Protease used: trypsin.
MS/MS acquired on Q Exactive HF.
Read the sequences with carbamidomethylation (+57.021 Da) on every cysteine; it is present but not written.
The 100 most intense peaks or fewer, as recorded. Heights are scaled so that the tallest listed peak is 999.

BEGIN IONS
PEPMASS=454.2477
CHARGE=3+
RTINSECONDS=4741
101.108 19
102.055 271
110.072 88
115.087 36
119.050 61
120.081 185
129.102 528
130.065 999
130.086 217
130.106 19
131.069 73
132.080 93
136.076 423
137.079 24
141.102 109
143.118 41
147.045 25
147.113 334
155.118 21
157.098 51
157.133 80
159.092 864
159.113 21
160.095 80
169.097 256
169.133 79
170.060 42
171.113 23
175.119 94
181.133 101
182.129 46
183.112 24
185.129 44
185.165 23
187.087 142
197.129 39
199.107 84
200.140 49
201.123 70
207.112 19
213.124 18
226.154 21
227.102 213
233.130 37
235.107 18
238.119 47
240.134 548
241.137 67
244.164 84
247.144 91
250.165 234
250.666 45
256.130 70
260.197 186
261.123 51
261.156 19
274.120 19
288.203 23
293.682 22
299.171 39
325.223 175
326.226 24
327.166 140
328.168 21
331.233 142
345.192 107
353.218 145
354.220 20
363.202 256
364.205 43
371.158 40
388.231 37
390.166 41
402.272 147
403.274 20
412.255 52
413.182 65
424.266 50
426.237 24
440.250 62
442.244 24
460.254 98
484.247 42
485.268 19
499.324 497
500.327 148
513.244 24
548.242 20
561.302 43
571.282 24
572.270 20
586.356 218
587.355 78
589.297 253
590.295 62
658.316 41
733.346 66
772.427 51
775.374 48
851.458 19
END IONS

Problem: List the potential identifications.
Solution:
  KAYPEWSPAAIK - very high

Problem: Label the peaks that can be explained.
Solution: y1 at 147.113, y2 at 260.197, y3 at 331.233, y4 at 402.272, y5 at 499.324, y5²⁺ at 250.165, y6 at 586.356, y6²⁺ at 293.682, y7 at 772.427, b2 at 200.140, b3 at 363.202, b4 at 460.254, b5 at 589.297, b6 at 775.374, y1-H2O at 129.102, y1-NH3 at 130.086, b2-H2O at 182.129, b2-NH3 at 183.112, b3-H2O at 345.192, b4-H2O at 442.244, b5-H2O at 571.282, b5-NH3 at 572.270, a1 at 101.108, a5 at 561.302, int. PA-CO at 141.102, int. AI-CO at 157.133, int. PA at 169.097, int. AI at 185.129, int. PE-CO at 199.107, int. AY-CO at 207.112, int. PE at 227.102, int. YP-CO at 233.130, int. AY at 235.107, int. SPA-H2O at 238.119, int. PAA at 240.134, int. SPA at 256.130, int. YP at 261.123, int. WS at 274.120, int. SPAA at 327.166, int. PAAI at 353.218, int. YPE at 390.166, int. PEW at 413.182, imm E at 102.055, imm Y at 136.076, imm W at 159.092, y1-H2O iso1 at 130.106, imm Y iso1 at 137.079, imm W iso1 at 160.095, int. PAA iso1 at 241.137, y5²⁺ iso1 at 250.666, int. SPAA iso1 at 328.168, int. PAAI iso1 at 354.220, b3 iso1 at 364.205, y4 iso1 at 403.274, y5 iso1 at 500.327, y6 iso1 at 587.355, b5 iso1 at 590.295

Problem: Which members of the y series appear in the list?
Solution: y1, y2, y3, y4, y5, y6 and y7.